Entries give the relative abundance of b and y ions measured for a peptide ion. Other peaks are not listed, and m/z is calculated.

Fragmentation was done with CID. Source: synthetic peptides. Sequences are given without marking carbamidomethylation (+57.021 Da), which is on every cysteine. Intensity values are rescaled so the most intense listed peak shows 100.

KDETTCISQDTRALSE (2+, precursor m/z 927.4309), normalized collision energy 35
373.1718 : 2 (b(3)), 474.2195 : 5 (b(4)), 560.2856 : 2 (y(10)²⁺), 575.3148 : 8 (y(5)), 640.2772 : 2 (b(11)²⁺),
676.3624 : 100 (y(6)), 690.8248 : 3 (y(12)²⁺), 718.3278 : 13 (b(12)²⁺), 735.2978 : 6 (b(6)), 741.3486 : 3 (y(13)²⁺),
753.8463 : 15 (b(13)²⁺), 791.3893 : 13 (y(7)), 805.8699 : 6 (y(14)²⁺), 810.3883 : 47 (b(14)²⁺), 848.3818 : 20 (b(7)),
853.9044 : 47 (b(15)²⁺), 863.3834 : 14 (y(15)²⁺), 919.4479 : 27 (y(8)), 935.4139 : 2 (b(8)), 1006.4800 : 59 (y(9)),
1063.4724 : 4 (b(9)), 1119.5641 : 16 (y(10)), 1178.4994 : 70 (b(10)), 1279.5947 : 23 (y(11)), 1380.6423 : 16 (y(12)),
1435.6482 : 2 (b(12)), 1481.6901 : 10 (y(13)), 1610.7327 : 8 (y(14)), 1725.7596 : 10 (y(15))

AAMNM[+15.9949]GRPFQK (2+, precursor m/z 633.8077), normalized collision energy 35
275.1714 : 10 (y(2)), 496.7257 : 10 (b(9)²⁺), 497.2504 : 30 (y(8)²⁺), 519.2925 : 100 (y(4)), 560.7549 : 60 (b(10)²⁺),
562.7706 : 90 (y(9)²⁺), 592.2218 : 10 (b(6)), 598.2892 : 60 (y(10)²⁺), 675.3937 : 20 (y(5)), 732.4152 : 60 (y(6)),
748.3229 : 90 (b(7)), 879.4506 : 20 (y(7)), 992.4441 : 30 (b(9)), 993.4935 : 30 (y(8)), 1120.5027 : 30 (b(10))

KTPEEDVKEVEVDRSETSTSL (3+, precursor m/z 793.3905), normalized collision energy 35
230.1499 : 2 (b(2)), 320.1816 : 3 (y(3)), 407.2137 : 2 (y(4)), 456.2453 : 2 (b(4)), 464.2427 : 2 (b(8)²⁺),
498.2356 : 1 (y(9)²⁺), 508.2613 : 4 (y(5)), 528.7640 : 2 (b(9)²⁺), 547.7698 : 1 (y(10)²⁺), 578.2982 : 5 (b(10)²⁺),
585.2878 : 3 (b(5)), 612.2911 : 2 (y(11)²⁺), 637.3039 : 9 (y(6)), 642.8195 : 6 (b(11)²⁺), 661.8253 : 5 (y(12)²⁺),
692.3538 : 13 (b(12)²⁺), 700.3148 : 23 (b(6)), 724.3359 : 6 (y(7)), 726.3466 : 3 (y(13)²⁺), 749.8672 : 70 (b(13)²⁺),
799.3832 : 6 (b(7)), 827.9178 : 4 (b(14)²⁺), 839.9283 : 29 (y(15)²⁺), 871.4338 : 5 (b(15)²⁺), 880.4371 : 8 (y(8)),
927.4782 : 13 (b(8)), 935.9551 : 27 (b(16)²⁺), 961.9631 : 2 (y(17)²⁺), 986.4789 : 19 (b(17)²⁺), 995.4640 : 10 (y(9)),
1026.4844 : 3 (y(18)²⁺), 1029.9949 : 8 (b(18)²⁺), 1056.5208 : 5 (b(9)), 1075.0107 : 100 (y(19)²⁺), 1080.5188 : 40 (b(19)²⁺),
1094.5323 : 7 (y(10)), 1124.0348 : 7 (b(20)²⁺), 1125.5347 : 44 (y(20)²⁺), 1155.5892 : 2 (b(10)), 1223.5750 : 5 (y(11)),
1322.6434 : 2 (y(12)), 1451.6860 : 1 (y(13))

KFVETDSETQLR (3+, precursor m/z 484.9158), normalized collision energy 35
175.1190 : 7 (y(1)), 259.1583 : 14 (y(4)²⁺), 288.2030 : 14 (y(2)), 323.6796 : 2 (y(5)²⁺), 360.6818 : 5 (b(6)²⁺),
367.1956 : 11 (y(6)²⁺), 375.2391 : 5 (b(3)), 404.1978 : 11 (b(7)²⁺), 416.2616 : 20 (y(3)), 468.7191 : 34 (b(8)²⁺),
475.2329 : 100 (y(8)²⁺), 504.2816 : 7 (b(4)), 517.3093 : 39 (y(4)), 519.2429 : 9 (b(9)²⁺), 539.7542 : 2 (y(9)²⁺),
583.2722 : 7 (b(10)²⁺), 589.2884 : 5 (y(10)²⁺), 605.3293 : 5 (b(5)), 639.8143 : 9 (b(11)²⁺), 646.3519 : 7 (y(5)),
662.8226 : 2 (y(11)²⁺), 720.3563 : 16 (b(6)), 733.3839 : 5 (y(6)), 807.3883 : 5 (b(7)), 936.4309 : 7 (b(8))

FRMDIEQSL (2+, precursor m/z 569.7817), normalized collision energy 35
219.1339 : 27 (y(2)), 304.1768 : 7 (b(2)), 347.1925 : 10 (y(3)), 396.6891 : 2 (b(6)²⁺), 435.2173 : 2 (b(3)),
460.7184 : 16 (b(7)²⁺), 476.2351 : 14 (y(4)), 496.2475 : 7 (y(8)²⁺), 504.2344 : 100 (b(8)²⁺), 550.2442 : 5 (b(4)),
589.3192 : 2 (y(5)), 663.3283 : 37 (b(5)), 704.3461 : 2 (y(6)), 792.3709 : 32 (b(6)), 835.3866 : 6 (y(7)),
920.4294 : 62 (b(7)), 1007.4615 : 14 (b(8))

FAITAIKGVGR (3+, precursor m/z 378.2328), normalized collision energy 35
219.1128 : 22 (b(2)), 258.6663 : 2 (y(5)²⁺), 315.2083 : 1 (y(6)²⁺), 332.1969 : 2 (b(3)), 350.7269 : 5 (y(7)²⁺),
388.2303 : 6 (y(4)), 401.2507 : 21 (y(8)²⁺), 401.7447 : 6 (b(8)²⁺), 457.7927 : 100 (y(9)²⁺), 493.3113 : 30 (y(10)²⁺),
516.3253 : 3 (y(5))

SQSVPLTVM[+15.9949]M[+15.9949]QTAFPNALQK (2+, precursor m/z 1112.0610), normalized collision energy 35
388.2554 : 2 (y(3)), 459.2926 : 2 (y(4)), 612.3351 : 1 (b(6)), 670.3882 : 42 (y(6)), 806.3971 : 1 (y(14)²⁺),
812.4512 : 2 (b(8)), 817.4567 : 20 (y(7)), 888.4938 : 7 (y(8)), 911.4655 : 100 (y(16)²⁺), 989.5414 : 4 (y(9)),
1068.5450 : 2 (y(19)²⁺), 1264.6354 : 3 (y(11)), 1335.6283 : 1 (b(12)), 1406.6654 : 3 (b(13)), 1411.6708 : 7 (y(12)),
1510.7393 : 4 (y(13)), 1553.7339 : 6 (b(14)), 1611.7870 : 3 (y(14)), 1821.9237 : 4 (y(16))

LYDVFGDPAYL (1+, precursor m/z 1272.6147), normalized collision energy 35
392.1816 : 2 (b(3)), 463.2551 : 14 (y(4)), 491.2500 : 2 (b(4)), 578.2820 : 2 (y(5)), 635.3035 : 2 (y(6)),
638.3184 : 5 (b(5)), 782.3719 : 9 (y(7)), 810.3668 : 35 (b(7)), 881.4404 : 5 (y(8)), 907.4196 : 1 (b(8)),
978.4567 : 31 (b(9)), 996.4673 : 6 (y(9)), 1141.5200 : 100 (b(10)), 1159.5306 : 1 (y(10))

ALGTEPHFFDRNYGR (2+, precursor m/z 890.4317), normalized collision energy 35
343.1976 : 1 (b(4)), 395.2037 : 3 (y(3)), 427.2138 : 1 (b(8)²⁺), 472.2402 : 2 (b(5)), 500.7480 : 2 (b(9)²⁺),
509.2467 : 26 (y(4)), 537.7594 : 3 (y(8)²⁺), 558.2615 : 3 (b(10)²⁺), 606.2889 : 5 (y(9)²⁺), 654.8152 : 100 (y(10)²⁺),
665.3478 : 48 (y(5)), 693.3335 : 2 (b(12)²⁺), 706.3519 : 6 (b(7)), 719.3365 : 5 (y(11)²⁺), 769.8604 : 5 (y(12)²⁺),
774.8651 : 6 (b(13)²⁺), 780.3748 : 3 (y(6)), 798.3711 : 19 (y(13)²⁺), 803.3759 : 9 (b(14)²⁺), 853.4203 : 13 (b(8)),
854.9131 : 25 (y(14)²⁺), 927.4431 : 2 (y(7)), 1000.4887 : 5 (b(9)), 1074.5116 : 7 (y(8)), 1115.5156 : 58 (b(10)),
1211.5704 : 2 (y(9)), 1271.6167 : 3 (b(11)), 1308.6232 : 2 (y(10)), 1385.6597 : 2 (b(12)), 1548.7230 : 2 (b(13)),
1605.7445 : 8 (b(14))

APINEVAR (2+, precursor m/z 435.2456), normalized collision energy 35
169.0972 : 12 (b(2)), 175.1190 : 3 (y(1)), 246.1561 : 8 (y(2)), 282.1812 : 6 (b(3)), 345.2245 : 9 (y(3)),
351.2007 : 14 (y(6)²⁺), 396.2242 : 8 (b(4)), 399.7271 : 100 (y(7)²⁺), 474.2671 : 17 (y(4)), 525.2667 : 4 (b(5)),
588.3100 : 39 (y(5)), 624.3351 : 3 (b(6)), 701.3940 : 28 (y(6)), 798.4468 : 2 (y(7))

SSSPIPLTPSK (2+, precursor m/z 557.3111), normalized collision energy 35
262.1034 : 2 (b(3)), 321.6947 : 2 (y(6)²⁺), 331.1976 : 20 (y(3)), 378.2367 : 2 (y(7)²⁺), 426.7631 : 45 (y(8)²⁺),
432.2453 : 10 (y(4)), 470.2791 : 86 (y(9)²⁺), 472.2402 : 33 (b(5)), 569.2930 : 2 (b(6)), 642.3821 : 100 (y(6)),
682.3770 : 6 (b(7)), 755.4662 : 4 (y(7)), 783.4247 : 16 (b(8)), 852.5189 : 51 (y(8)), 939.5510 : 12 (y(9))